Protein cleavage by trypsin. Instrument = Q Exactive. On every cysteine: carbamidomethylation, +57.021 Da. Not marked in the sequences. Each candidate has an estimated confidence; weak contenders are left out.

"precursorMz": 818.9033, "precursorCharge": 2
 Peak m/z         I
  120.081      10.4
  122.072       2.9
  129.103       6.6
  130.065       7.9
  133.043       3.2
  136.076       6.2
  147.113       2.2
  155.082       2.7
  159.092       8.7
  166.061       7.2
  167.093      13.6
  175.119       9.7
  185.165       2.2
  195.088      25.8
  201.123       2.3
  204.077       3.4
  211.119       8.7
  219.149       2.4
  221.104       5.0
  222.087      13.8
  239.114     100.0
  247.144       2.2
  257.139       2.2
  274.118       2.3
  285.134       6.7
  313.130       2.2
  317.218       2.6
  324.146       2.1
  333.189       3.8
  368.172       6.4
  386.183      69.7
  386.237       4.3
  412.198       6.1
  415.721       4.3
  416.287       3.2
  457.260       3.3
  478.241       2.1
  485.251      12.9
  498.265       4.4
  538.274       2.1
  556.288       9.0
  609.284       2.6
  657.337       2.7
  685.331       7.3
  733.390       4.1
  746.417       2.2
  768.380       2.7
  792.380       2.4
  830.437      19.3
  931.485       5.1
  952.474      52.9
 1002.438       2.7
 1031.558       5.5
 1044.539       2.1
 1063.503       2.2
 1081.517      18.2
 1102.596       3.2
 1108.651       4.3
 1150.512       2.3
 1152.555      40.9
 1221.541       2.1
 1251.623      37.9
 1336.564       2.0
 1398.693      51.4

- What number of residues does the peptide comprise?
  It has 14 residues.

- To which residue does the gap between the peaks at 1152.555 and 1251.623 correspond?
  The observed gap, 99.068, agrees with the residue mass of valine (V), 99.068.

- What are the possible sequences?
  THFVAEPFVMATMR
Posterior probability: 99%

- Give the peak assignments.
  120.08: imm. F
175.12: y(1)
211.12: a(2)
219.15: int FV-28
221.10: b(2)-18
239.11: b(2)
247.14: int FV
257.14: int HF-28
285.13: int HF
368.17: b(3)-18
386.18: b(3)
478.24: y(4)
485.25: b(4)
538.27: b(5)-18
556.29: b(5)
609.28: y(5)
657.34: a(6)
685.33: b(6)
768.38: y(13)(2+)
952.47: y(8)
1063.50: y(9)-18
1081.52: y(9)
1152.56: y(10)
1251.62: y(11)
1398.69: y(12)

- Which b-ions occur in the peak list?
  b2, b3, b4, b5 and b6.

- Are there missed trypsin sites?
  The peptide contains none.

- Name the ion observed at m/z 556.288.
  The ion at m/z 556.288 is b(5), corresponding to the first 5 residues (THFVA), charge 1+.

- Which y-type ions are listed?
  y1, y4, y5, y8, y9, y10, y11, y12 and y13.